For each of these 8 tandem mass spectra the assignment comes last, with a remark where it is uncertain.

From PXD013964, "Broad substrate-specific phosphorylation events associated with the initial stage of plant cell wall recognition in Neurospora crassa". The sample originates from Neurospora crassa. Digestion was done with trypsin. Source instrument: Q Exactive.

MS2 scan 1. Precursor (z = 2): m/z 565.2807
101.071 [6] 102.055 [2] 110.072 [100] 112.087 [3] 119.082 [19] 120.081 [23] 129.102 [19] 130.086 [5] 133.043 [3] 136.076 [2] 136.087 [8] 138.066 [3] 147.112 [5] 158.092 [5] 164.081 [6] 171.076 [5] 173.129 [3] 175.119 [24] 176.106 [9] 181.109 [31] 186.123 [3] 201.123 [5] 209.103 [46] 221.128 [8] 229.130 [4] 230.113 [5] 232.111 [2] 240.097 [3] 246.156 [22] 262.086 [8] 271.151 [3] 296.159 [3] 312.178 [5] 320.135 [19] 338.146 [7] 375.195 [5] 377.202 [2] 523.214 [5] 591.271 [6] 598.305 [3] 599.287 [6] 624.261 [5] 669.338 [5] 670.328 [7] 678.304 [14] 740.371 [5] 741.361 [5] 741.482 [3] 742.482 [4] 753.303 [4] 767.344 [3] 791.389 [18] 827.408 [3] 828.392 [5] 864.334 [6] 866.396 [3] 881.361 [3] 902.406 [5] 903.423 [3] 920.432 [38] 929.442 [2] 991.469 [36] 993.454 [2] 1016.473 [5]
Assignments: 175.119 -> y1 +R, 312.178 -> y2 +H, 599.287 -> y5 +TGQ(deam), 670.328 -> y6 +A, 741.361 -> y7 +A, 828.392 -> y8 +S, 929.442 -> y9 +T, 1016.473 -> y10 +S, 201.123 -> b2 +IS, 158.092 -> y1-NH3, 173.129 -> a2, 230.113 -> internal SAA, 110.072 -> immonium H, 112.087 -> immonium R-NH3
First choice: ISTSAATGQ(deam)HR - fairly high
Precursor error: -4.9 ppm
Stretches of unproven order: T7-Q9

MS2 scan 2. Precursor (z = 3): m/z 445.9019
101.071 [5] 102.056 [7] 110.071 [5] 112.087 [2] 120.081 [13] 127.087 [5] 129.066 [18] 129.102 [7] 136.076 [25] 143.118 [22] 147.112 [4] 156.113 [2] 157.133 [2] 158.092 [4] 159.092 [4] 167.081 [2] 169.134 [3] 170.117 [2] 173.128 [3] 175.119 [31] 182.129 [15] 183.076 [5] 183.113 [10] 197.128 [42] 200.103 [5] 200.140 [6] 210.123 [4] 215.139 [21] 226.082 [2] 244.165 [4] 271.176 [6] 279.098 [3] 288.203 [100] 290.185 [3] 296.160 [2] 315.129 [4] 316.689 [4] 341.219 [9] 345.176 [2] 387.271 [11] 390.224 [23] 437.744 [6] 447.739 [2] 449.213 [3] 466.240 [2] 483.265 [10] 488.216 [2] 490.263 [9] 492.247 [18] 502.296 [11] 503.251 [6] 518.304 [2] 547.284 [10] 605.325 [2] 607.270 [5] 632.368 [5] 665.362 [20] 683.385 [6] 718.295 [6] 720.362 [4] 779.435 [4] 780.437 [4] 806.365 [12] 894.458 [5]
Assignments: 175.119 -> y1 +R, 288.203 -> y2 +L, 490.263 -> y4 +SD, 632.368 -> y5 +K(me), 316.689 -> y5^2, 779.435 -> y6 +F, 390.224 -> y6^2, 894.458 -> y7 +D, 447.739 -> y7^2, 547.284 -> y9^2 +AQ, 158.092 -> y1-NH3, 271.176 -> y2-NH3, 503.251 -> y8-NH3^2, 296.160 -> b3-H2O, 102.056 -> a1, 215.139 -> a2, 200.103 -> internal AQ, 290.185 -> internal FK(me), 315.129 -> internal AQD, 345.176 -> internal K(me)SD, 492.247 -> internal DFK(me)S, 101.071 -> immonium Q, 112.087 -> immonium R-NH3, 120.081 -> immonium F
First choice: EIAQDFK(me)SDLR - medium; alternatively EIAQDFKSD(me)LR - very low
Localization is not certain.

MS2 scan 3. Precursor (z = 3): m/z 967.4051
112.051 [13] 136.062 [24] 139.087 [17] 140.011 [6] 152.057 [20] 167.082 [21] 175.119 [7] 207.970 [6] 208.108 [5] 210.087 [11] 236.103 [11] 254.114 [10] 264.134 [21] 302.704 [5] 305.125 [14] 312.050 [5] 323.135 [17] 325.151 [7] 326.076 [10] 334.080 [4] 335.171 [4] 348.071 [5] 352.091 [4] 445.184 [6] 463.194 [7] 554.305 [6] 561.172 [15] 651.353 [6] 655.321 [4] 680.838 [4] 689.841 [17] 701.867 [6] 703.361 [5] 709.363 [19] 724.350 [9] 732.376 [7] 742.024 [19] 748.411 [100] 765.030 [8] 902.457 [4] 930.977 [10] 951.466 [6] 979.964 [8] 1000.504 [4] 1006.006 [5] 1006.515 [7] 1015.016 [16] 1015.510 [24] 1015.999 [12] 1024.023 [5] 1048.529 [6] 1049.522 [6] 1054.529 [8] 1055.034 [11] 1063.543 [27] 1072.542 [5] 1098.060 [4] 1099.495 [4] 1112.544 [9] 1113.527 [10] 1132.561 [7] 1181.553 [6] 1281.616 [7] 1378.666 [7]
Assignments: 175.119 -> y1 +R, 554.305 -> y6, 651.353 -> y7 +P, 748.411 -> y8 +P, 1099.495 -> y11 +PSS(ph), 979.964 -> y21^2, 326.076 -> b3 +ASS(ph), 701.867 -> y15-H3PO4^2, 902.457 -> y20-H3PO4^2, 930.977 -> y21-H3PO4^2, 1015.016 -> y23-H3PO4^2, 1063.543 -> y24-H3PO4^2, 325.151 -> b4-H3PO4, 334.080 -> internal SS(ph)P-H2O, 352.091 -> internal SS(ph)P, 1015.510 -> y23-H3PO4^2 13C
First choice: ASS(ph)PSS(ph)PPAGGSTGVSSARPSS(ph)PPPPGGAR - low; alternatively ASS(ph)PSS(ph)PPAGGSTGVSSARPS(ph)SPPPPGGAR - very low; alternatively AS(ph)SPSS(ph)PPAGGSTGVSSARPSS(ph)PPPPGGAR - very low; alternatively ASS(ph)PS(ph)SPPAGGSTGVSSARPSS(ph)PPPPGGAR - very low
Localization is not certain.

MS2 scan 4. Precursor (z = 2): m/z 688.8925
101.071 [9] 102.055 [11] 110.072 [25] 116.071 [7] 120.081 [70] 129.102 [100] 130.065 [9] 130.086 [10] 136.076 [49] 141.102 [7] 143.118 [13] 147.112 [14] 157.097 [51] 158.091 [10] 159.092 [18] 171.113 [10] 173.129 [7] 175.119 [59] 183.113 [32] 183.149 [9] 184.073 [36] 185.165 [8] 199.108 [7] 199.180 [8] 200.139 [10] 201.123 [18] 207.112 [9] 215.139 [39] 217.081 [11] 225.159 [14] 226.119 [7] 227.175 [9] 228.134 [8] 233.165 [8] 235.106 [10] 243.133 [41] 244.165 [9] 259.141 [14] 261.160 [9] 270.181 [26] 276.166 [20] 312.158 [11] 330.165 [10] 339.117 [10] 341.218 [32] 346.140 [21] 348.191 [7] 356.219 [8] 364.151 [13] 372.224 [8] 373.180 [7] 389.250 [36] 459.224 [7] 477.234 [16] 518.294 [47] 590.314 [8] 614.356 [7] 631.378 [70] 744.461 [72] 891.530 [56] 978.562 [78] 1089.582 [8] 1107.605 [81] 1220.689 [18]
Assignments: none
First choice: no confident match

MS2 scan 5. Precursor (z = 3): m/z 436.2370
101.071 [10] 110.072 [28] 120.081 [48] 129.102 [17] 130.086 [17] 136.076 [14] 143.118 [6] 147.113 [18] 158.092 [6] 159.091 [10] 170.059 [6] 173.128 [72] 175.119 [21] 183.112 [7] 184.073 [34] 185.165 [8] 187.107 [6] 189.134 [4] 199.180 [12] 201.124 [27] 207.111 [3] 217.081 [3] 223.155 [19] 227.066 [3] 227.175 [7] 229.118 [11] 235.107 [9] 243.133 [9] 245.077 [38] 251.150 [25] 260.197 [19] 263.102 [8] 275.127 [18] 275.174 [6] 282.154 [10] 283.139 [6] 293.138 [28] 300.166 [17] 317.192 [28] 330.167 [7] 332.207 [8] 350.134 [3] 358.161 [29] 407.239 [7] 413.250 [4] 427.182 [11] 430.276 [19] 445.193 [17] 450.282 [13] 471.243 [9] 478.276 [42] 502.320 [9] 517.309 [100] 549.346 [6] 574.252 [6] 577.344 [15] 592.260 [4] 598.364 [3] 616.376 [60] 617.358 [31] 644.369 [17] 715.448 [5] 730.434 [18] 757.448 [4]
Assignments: 189.134 -> y1 +R(me), 317.192 -> y2 +Q, 430.276 -> y3 +L, 517.309 -> y4 +S, 616.376 -> y5 +V, 715.448 -> y6 +V, 201.124 -> b2 +SL, 330.167 -> b3 +E, 445.193 -> b4 +D, 592.260 -> b5 +F, 300.166 -> y2-NH3, 413.250 -> y3-NH3, 598.364 -> y5-H2O, 183.112 -> b2-H2O, 427.182 -> b4-H2O, 574.252 -> b5-H2O, 173.128 -> a2, 187.107 -> internal VS, 217.081 -> internal ED-CO, 227.066 -> internal ED-H2O, 235.107 -> internal DF-CO, 243.133 -> internal LE, 245.077 -> internal ED, 263.102 -> internal DF, 358.161 -> internal LED, 101.071 -> immonium Q, 120.081 -> immonium F
First choice: SLEDFVVSLQR(me) - very low

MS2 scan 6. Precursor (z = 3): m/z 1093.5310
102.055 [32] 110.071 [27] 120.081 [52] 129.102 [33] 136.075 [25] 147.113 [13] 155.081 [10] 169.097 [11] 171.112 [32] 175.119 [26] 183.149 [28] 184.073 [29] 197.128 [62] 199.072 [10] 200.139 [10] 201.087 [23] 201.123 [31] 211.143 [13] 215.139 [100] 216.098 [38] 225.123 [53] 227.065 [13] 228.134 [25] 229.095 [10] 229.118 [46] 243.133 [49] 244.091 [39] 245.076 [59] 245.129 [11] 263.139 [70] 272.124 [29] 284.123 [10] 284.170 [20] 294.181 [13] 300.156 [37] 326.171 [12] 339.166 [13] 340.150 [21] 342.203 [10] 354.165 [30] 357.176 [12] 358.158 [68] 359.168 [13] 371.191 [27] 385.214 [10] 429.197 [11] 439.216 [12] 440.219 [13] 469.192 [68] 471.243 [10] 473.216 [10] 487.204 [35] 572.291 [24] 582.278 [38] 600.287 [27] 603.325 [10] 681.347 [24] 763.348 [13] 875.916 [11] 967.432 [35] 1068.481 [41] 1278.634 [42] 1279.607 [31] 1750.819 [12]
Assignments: 147.113 -> y1 +K, 284.170 -> y2 +H, 385.214 -> y3 +T, 603.325 -> y5 +AF, 763.348 -> y6 +C(cam), 967.432 -> y8 +GF, 1068.481 -> y9 +T, 1278.634 -> y11 +PI, 1750.819 -> y15, 875.916 -> y15^2, 243.133 -> b2 +EL, 487.204 -> b4 +ED, 600.287 -> b5 +L, 129.102 -> y1-H2O, 225.123 -> b2-H2O, 354.165 -> b3-H2O, 469.192 -> b4-H2O, 582.278 -> b5-H2O, 681.347 -> b6-H2O, 102.055 -> a1, 215.139 -> a2, 572.291 -> a5, 171.112 -> internal VA, 183.149 -> internal PI-CO, 200.139 -> internal IN-CO, 201.087 -> internal AE, 201.123 -> internal DL-CO, 211.143 -> internal PI, 216.098 -> internal NT, 227.065 -> internal ED-H2O, 228.134 -> internal IN, 229.118 -> internal DL, 245.076 -> internal ED, 245.129 -> internal PF, 272.124 -> internal AEA, 300.156 -> internal VAE, 339.166 -> internal EIN-H2O, 340.150 -> internal LED-H2O, 342.203 -> internal VEI, 357.176 -> internal EIN, 358.158 -> internal LED, 359.168 -> internal PFN, 371.191 -> internal VAEA, 429.197 -> internal EAVE, 471.243 -> internal LEDL, 110.071 -> immonium H, 120.081 -> immonium F
First choice: ELEDLVAEAVEINTPFNNPITGFC(cam)AFTHK isolated at M+2 - low; alternatively ELEDLVAEAVEIN(deam)TPFNNPITGFC(cam)AFTHK isolated at M+1 - low
Either deamidation, or the instrument picked a heavier isotope.

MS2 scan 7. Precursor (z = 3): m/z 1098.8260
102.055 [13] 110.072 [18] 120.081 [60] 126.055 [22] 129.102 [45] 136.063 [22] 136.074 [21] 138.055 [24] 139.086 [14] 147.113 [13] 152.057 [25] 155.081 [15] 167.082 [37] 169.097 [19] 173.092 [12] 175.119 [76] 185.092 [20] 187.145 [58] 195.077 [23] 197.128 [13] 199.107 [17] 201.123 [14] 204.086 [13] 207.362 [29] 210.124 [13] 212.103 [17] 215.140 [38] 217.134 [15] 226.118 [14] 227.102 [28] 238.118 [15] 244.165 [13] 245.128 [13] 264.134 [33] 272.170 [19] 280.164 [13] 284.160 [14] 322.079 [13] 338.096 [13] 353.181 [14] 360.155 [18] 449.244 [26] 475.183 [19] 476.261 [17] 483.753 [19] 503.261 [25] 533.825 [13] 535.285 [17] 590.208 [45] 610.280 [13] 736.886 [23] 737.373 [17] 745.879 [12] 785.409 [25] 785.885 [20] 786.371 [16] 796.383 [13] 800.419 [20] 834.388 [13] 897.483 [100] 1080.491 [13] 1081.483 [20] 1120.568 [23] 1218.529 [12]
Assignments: 175.119 -> y1 +R, 503.261 -> y4 +NVD, 800.419 -> y7 +PTV, 897.483 -> y8 +P, 449.244 -> y8^2, 1218.529 -> y11 +PGS(ph), 834.388 -> y16^2, 215.140 -> b2 +TL, 483.753 -> y9-H3PO4^2, 1120.568 -> y11-H3PO4, 736.886 -> y15-H3PO4^2, 785.409 -> y16-H3PO4^2, 197.128 -> b2-H2O, 284.160 -> b3-H2O, 187.145 -> a2, 322.079 -> internal PGS(ph), 353.181 -> internal ASPP, 360.155 -> internal PFD, 475.183 -> internal PFDD, 590.208 -> internal PFDDD, 120.081 -> immonium F
First choice: TLSS(ph)PFDDDIPSIASPPPGTPGS(ph)PPTVNVDR isolated at M+1 - very low; alternatively TLS(ph)SPFDDDIPSIASPPPGTPGS(ph)PPTVNVDR isolated at M+1 - very low; alternatively TLSSPFDDDIPSIAS(ph)PPPGTPGS(ph)PPTVNVDR isolated at M+1 - very low; alternatively TLSSPFDDDIPS(ph)IASPPPGTPGS(ph)PPTVNVDR isolated at M+1 - very low
Localization is not certain.

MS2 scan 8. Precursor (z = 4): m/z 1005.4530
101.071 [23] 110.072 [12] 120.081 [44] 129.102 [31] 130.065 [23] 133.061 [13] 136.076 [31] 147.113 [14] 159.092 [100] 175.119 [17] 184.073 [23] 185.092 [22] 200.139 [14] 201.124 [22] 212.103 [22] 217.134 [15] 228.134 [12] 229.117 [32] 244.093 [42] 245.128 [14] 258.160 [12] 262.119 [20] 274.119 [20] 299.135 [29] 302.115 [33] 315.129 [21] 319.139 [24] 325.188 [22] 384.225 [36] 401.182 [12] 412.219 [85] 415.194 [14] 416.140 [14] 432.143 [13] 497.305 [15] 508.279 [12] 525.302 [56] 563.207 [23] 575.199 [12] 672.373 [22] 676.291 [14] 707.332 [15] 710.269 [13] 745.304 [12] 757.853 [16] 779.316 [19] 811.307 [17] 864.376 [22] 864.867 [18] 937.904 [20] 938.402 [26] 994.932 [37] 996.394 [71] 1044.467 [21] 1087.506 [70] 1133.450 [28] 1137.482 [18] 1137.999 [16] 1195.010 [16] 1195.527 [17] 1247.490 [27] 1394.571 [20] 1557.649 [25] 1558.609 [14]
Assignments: 175.119 -> y1 +R, 710.269 -> y6, 811.307 -> y7 +T, 996.394 -> y9 +GQ, 1133.450 -> y10 +H, 1247.490 -> y11 +N, 1394.571 -> y12 +F, 1557.649 -> y13 +Y, 779.316 -> y13^2, 864.376 -> y15^2 +GI, 937.904 -> y16^2 +F, 994.932 -> y17^2 +N, 1044.467 -> y18^2 +V, 1137.482 -> y19^2 +W, 1195.010 -> y20^2 +D, 185.092 -> b2 +SP, 299.135 -> b3 +N, 412.219 -> b4 +I, 525.302 -> b5 +I, 672.373 -> b6 +F, 1087.506 -> b10, 245.128 -> y2-NH3, 508.279 -> b5-NH3, 384.225 -> a4, 497.305 -> a5, 200.139 -> internal NI-CO, 201.124 -> internal DI-CO, 212.103 -> internal PN, 228.134 -> internal NI, 229.117 -> internal DI, 244.093 -> internal DQ, 262.119 -> internal FN, 274.119 -> internal DW-CO, 302.115 -> internal DW, 315.129 -> internal DQA, 319.139 -> internal NFG, 325.188 -> internal PNI, 401.182 -> internal DWV, 415.194 -> internal IDW, 416.140 -> internal NDAD, 101.071 -> immonium Q, 110.072 -> immonium H, 120.081 -> immonium F, 136.076 -> immonium Y, 159.092 -> immonium W, 938.402 -> y16^2 13C
First choice: SPNIIFNDADIDQAIDWVNFGIYFNHGQTC(cam)C(cam)AGSR isolated at M+3 - medium; alternatively SPNIIFNDADIDQ(deam)AIDWVNFGIYFNHGQTC(cam)C(cam)AGSR isolated at M+2 - very low
Either deamidation, or the instrument picked a heavier isotope.